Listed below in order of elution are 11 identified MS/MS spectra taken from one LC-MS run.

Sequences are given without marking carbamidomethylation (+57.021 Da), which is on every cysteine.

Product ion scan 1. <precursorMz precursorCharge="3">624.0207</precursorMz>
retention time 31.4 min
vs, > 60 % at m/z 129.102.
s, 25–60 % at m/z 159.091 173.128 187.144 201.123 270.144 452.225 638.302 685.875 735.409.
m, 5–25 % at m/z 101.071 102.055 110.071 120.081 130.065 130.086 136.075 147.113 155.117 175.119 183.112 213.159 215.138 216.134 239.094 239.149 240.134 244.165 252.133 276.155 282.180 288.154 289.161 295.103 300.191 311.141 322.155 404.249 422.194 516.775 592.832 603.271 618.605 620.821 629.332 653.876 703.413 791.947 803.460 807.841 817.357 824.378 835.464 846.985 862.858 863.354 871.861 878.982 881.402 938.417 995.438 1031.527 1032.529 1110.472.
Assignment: LSSLVIQM[+15.9949]AHKEIKEK 0.99
Error: +0.5 ppm
Matched intensity: 48%
Fragment annotation:
129.102  y1-18
173.128  a2
685.875  y11^2
201.123  b2
735.409  y12^2
270.144  b3-18
147.113  y1
835.464  y14^2
878.982  y15^2
846.985  y15-64^2
703.413  y12-64^2
110.071  immonium H
653.876  y11-64^2
183.112  b2-18
130.086  y1-17
101.071  immonium Q
102.055  immonium E
288.154  b3
276.155  y2
620.821  y10-17^2
791.947  y13^2
300.191  internal SLV
629.332  y10^2
404.249  y3
282.180  internal SLV-18
Apparently also in the isolation window: KQCSKEDGGGWWYNR (3+), giving y1 175.119, y2 289.161, y3 452.225, y4 638.302, y5 824.378, y6 881.402, y7 938.417, y8 995.438, y9 1110.472

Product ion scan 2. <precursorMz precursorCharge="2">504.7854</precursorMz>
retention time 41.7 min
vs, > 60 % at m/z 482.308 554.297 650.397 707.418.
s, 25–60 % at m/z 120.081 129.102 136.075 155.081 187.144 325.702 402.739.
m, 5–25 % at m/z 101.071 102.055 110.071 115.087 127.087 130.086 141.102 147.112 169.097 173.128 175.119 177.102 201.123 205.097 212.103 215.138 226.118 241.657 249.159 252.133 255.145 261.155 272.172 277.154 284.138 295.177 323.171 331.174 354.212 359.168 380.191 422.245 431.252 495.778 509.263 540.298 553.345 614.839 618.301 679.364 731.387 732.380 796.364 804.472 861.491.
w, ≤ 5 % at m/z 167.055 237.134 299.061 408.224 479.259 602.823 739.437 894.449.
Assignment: FGPGPAPIPR 0.99
Error: +1.0 ppm
Matched intensity: 58%
Fragment annotation:
482.308  y4
707.418  y7
650.397  y6
402.739  y8^2
120.081  immonium F
325.702  y6^2
155.081  internal GP
127.087  internal GP-28
169.097  internal PA
272.172  y2
804.472  y8
323.171  internal PGPA
175.119  y1
553.345  y5
255.145  y2-17
141.102  internal PA-28
495.778  prec-18^2
331.174  a4
861.491  y9
212.103  internal GPG
226.118  internal GPA
431.252  y9^2
177.102  a2
359.168  b4
252.133  internal PGP
205.097  b2
354.212  y7^2
284.138  b3-18

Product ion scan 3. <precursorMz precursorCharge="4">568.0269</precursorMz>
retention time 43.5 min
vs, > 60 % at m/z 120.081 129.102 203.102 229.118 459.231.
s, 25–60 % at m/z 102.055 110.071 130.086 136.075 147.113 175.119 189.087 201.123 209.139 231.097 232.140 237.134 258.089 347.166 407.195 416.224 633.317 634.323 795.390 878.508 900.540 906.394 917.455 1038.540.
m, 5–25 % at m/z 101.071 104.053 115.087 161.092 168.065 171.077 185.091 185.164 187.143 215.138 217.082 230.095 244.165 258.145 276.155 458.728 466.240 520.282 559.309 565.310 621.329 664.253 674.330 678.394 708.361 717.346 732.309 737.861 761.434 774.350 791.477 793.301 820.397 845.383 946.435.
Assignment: TEEGDTKVRDTLESSTLMEK 0.90
Error: -0.3 ppm
Matched intensity: 27%
Fragment annotation:
129.102  y1-18
203.102  a2
102.055  immonium E
147.113  y1
231.097  b2
407.195  y3
795.390  y7
130.086  y1-17
520.282  y4
621.329  y5
258.145  y2-18
276.155  y2
737.861  b13^2
104.053  immonium M
708.361  y6

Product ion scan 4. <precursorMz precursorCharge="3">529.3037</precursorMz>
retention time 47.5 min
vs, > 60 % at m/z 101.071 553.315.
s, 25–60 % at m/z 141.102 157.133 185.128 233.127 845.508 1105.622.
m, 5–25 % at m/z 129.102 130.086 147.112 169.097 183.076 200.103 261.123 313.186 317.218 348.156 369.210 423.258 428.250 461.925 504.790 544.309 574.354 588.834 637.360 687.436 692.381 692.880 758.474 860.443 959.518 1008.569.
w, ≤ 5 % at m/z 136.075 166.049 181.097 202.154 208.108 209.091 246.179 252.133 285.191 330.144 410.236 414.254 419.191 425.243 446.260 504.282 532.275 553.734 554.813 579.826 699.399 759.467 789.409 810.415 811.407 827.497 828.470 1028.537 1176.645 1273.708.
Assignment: LAQPAPYSAIKEAVK 0.99
Error: +1.1 ppm
Matched intensity: 88%
Fragment annotation:
553.315  y10^2
101.071  immonium Q
157.133  a2
185.128  b2
141.102  internal PA-28
845.508  y8
1105.622  y10
233.127  internal PY-28
169.097  internal PA
637.360  y12^2
588.834  y11^2
147.112  y1
129.102  y1-18
1008.569  y9
692.880  y13-17^2
200.103  internal AQ
261.123  internal PY
313.186  b3
130.086  y1-17
574.354  y5
544.309  y10-18^2
758.474  y7
504.790  y9^2
692.381  y13-18^2
687.436  y6
317.218  y3
428.250  y4-18
348.156  internal PYS
423.258  y8^2
419.191  internal APYS
532.275  internal PYSAI
446.260  y4
246.179  y2
136.075  immonium Y
810.415  b8-18
425.243  y12^3
1273.708  y12
285.191  a3
579.826  y11-18^2
414.254  y8-18^2
827.497  y8-18
410.236  b4
330.144  internal PYS-18

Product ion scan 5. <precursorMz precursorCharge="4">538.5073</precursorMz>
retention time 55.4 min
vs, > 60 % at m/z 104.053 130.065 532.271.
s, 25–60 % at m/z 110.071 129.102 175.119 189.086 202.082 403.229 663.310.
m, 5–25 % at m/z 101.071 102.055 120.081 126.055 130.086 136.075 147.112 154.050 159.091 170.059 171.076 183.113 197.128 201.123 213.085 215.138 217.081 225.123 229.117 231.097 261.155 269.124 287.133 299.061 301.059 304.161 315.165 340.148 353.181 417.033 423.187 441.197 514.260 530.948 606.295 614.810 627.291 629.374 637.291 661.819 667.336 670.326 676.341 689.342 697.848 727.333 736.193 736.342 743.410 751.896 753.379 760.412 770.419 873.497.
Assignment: ELDTEEKRLDQMMEVER 0.90
Error: +0.8 ppm
Matched intensity: 39%
Fragment annotation:
532.271  y4
104.053  immonium M
175.119  y1
403.229  y3
663.310  y5
514.260  y4-18
102.055  a1
304.161  y2
215.138  a2
670.326  b11-18^2
606.295  b10-18^2
225.123  b2-18
441.197  b4-18
101.071  immonium Q
287.133  y2-17
340.148  b3-18
736.342  b12-17^2

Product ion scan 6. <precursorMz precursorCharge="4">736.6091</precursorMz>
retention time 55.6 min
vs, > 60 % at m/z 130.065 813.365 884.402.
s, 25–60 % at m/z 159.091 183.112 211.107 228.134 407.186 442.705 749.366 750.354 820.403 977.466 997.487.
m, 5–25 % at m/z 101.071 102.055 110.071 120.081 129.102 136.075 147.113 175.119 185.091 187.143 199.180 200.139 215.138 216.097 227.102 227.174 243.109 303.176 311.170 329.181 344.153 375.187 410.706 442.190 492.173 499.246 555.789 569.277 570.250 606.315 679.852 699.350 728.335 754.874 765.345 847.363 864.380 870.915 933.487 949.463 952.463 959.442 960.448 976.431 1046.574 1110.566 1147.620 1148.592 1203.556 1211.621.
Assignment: LNTAERYEPETNQWTLIAPM[+15.9949]HEQR 0.99
Error: +3.1 ppm
Matched intensity: 78%
Fragment annotation:
813.365  y6
884.402  y7
228.134  b2
159.091  immonium W
407.186  y6^2
977.466  b8
749.366  y6-64
820.403  y13^2
997.487  y8
442.705  y7^2
211.107  b2-17
1211.621  y10
606.315  y10^2
136.075  immonium Y
215.138  internal TL
227.102  internal EP
110.071  immonium H
303.176  y2
101.071  immonium Q
933.487  y8-64
1110.566  y9
569.277  y4
570.250  internal PETNQ
243.109  internal NQ
216.097  internal NT
175.119  y1
187.143  internal TL-28
199.180  internal LI-28
960.448  b8-17
200.139  a2
555.789  y9^2
699.350  y11^2
499.246  y8^2
1147.620  y10-64
410.706  y7-64^2
1046.574  y9-64
1203.556  b10
344.153  internal TNQ
375.187  y6-64^2
227.174  internal LI
329.181  b3
442.190  internal PETN
765.345  b13-17^2
754.874  y12-17^2
311.170  b3-18
102.055  immonium E

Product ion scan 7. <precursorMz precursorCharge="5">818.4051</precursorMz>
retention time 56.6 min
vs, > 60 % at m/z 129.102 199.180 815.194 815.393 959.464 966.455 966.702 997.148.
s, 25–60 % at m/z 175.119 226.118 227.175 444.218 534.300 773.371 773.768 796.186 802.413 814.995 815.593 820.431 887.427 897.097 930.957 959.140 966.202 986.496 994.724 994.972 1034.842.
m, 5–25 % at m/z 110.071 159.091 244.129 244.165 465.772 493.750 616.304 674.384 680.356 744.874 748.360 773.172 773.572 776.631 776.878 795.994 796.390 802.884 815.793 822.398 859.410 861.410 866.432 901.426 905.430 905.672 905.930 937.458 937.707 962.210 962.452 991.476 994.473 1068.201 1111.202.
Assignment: ILDKCQEVINWLDRNQMAEKDEYEHKQKELER 0.90
Error: -0.0 ppm
Matched intensity: 48%
Fragment annotation:
199.180  a2
997.148  y23^3
815.194  prec-17^5+i
815.393  prec-17^5+2i
815.593  prec-17^5+3i
986.496  b8
534.300  y8^2
1034.842  y24^3
814.995  prec-17^5
887.427  b7
227.175  b2
175.119  y1
897.097  y21^3
773.371  y30^5+i
444.218  b7^2
773.768  y30^5+3i
930.957  y14^2
744.874  y11^2
465.772  y7^2
773.572  y30^5+2i
159.091  immonium W
859.410  y20^3
674.384  y5
866.432  y13^2
773.172  y30^5
493.750  b8^2
110.071  immonium H
680.356  y10^2

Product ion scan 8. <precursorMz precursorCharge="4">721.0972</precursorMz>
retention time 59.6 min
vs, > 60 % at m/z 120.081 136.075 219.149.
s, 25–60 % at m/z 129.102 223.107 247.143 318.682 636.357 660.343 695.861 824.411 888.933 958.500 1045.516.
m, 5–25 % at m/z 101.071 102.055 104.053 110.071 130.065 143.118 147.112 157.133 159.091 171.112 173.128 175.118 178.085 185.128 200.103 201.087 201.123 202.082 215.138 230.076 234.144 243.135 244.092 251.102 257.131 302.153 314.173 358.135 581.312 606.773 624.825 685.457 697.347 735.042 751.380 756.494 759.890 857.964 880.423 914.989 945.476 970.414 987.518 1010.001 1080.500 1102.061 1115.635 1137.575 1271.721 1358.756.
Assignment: YSNDGAALAELEEQAASANKPN[+0.9840]FRGTR 0.98
Error: -1.4 ppm
Matched intensity: 63%
Fragment annotation:
136.075  immonium Y
120.081  immonium F
318.682  y5^2
636.357  y5
1045.516  y19^2
660.343  y12^2
695.861  y13^2
888.933  y16^2
223.107  a2
824.411  y15^2
759.890  y14^2
945.476  y17^2
1010.001  y18^2
102.055  immonium E
251.102  b2
624.825  y11^2
175.118  y1
1102.061  y20^2
751.380  y6
230.076  internal ND
697.347  y19^3
215.138  internal EL-28
185.128  internal AL
201.087  internal AE
101.071  immonium Q
202.082  internal SN
358.135  internal NDGA
244.092  internal DGA
880.423  y16-17^2
157.133  internal AL-28
1137.575  y21^2
200.103  internal QA
314.173  internal LAE
735.042  y20^3
581.312  y10^2
243.135  internal EL

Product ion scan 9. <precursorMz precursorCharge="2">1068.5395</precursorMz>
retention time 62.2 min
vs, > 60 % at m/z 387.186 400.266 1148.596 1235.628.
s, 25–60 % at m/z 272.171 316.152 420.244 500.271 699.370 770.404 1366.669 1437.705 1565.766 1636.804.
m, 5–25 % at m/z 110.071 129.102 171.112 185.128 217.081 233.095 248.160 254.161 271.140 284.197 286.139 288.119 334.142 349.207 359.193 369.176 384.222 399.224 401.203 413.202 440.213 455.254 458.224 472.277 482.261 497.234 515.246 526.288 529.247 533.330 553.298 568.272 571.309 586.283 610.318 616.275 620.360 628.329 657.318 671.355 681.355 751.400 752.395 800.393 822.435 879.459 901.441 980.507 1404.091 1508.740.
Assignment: TDVAIAGAAMSPATGAMSIATTK 0.99
Error: +2.0 ppm
Matched intensity: 71%
Fragment annotation:
1148.596  y12
387.186  b4
1235.628  y13
316.152  b3
1366.669  y14
1437.705  y15
1565.766  y17
770.404  b9
1636.804  y18
500.271  b5
420.244  y4
699.370  b8
620.360  y6
752.395  b9-18
879.459  y9
571.309  b6
681.355  b8-18
286.139  internal DVA
751.400  y7
349.207  y3
1508.740  y16
980.507  y10
369.176  b4-18
553.298  b6-18
217.081  b2
628.329  b7
185.128  internal AI
359.193  a4
472.277  a5
271.140  internal AGAA
610.318  b7-18
533.330  y5
482.261  b5-18
901.441  b10
129.102  y1-18
399.224  internal DVAI
248.160  y2
822.435  y8
171.112  internal VA
284.197  internal VAI

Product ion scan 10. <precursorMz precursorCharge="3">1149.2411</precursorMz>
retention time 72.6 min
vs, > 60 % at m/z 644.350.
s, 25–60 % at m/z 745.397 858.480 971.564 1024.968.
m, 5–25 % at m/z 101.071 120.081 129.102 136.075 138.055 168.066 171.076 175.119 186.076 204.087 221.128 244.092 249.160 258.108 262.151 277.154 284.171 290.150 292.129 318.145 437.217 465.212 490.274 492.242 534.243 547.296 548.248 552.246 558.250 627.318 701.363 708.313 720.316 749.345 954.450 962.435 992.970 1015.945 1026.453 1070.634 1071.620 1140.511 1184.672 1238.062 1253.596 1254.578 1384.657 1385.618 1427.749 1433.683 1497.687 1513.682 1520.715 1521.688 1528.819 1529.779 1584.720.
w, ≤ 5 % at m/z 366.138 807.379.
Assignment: IYEQEGLEKYMEYQLTNENVILTPGPAFR 0.99
Error: +3.0 ppm
Matched intensity: 56%
Fragment annotation:
644.350  y6
971.564  y9
745.397  y7
858.480  y8
136.075  immonium Y
1184.672  y11
120.081  immonium F
1070.634  y10
175.119  y1
552.246  internal EKYM
249.160  a2
1253.596  b10
1427.749  y13
1528.819  y14
292.129  internal YQ
277.154  b2
1513.682  b12
1384.657  b11
1238.062  b20^2
962.435  b8
258.108  internal EQ
720.316  b6
244.092  internal NE
101.071  immonium Q
490.274  y4
547.296  y5

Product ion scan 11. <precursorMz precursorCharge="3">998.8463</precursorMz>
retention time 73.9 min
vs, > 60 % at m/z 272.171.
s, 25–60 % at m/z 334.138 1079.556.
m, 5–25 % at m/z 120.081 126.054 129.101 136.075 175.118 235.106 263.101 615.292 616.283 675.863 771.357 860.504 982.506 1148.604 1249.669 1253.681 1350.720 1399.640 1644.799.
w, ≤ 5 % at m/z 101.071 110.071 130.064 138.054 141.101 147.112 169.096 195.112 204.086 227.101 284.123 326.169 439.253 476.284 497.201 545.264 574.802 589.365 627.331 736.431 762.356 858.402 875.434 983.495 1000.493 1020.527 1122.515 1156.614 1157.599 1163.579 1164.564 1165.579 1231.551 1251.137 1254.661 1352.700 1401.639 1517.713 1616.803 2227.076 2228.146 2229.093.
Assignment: DFAYPAATREPPSLQPPPALLFPMDPR 0.99
Error: +2.0 ppm
Matched intensity: 63%
Fragment annotation:
272.171  y2
334.138  b3
263.101  b2
1644.799  b15
675.863  y12^2
1249.669  y23^2
1350.720  y12
235.106  a2
136.075  immonium Y
120.081  immonium F
615.292  y5
175.118  y1
1616.803  a15
227.101  internal EP
1156.614  y10
762.356  y6
101.071  immonium Q
1122.515  b10
627.331  y11^2
497.201  b4
476.284  internal PPPAL
875.434  y7
141.101  internal PA-28
195.112  internal PP
169.096  internal PA
589.365  internal PPPALL

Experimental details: This one is from Homo sapiens. Experimental condition: material: ejaculated spermatozoa. Proteins were subjected to digestion with trypsin. Dissociation method: HCD.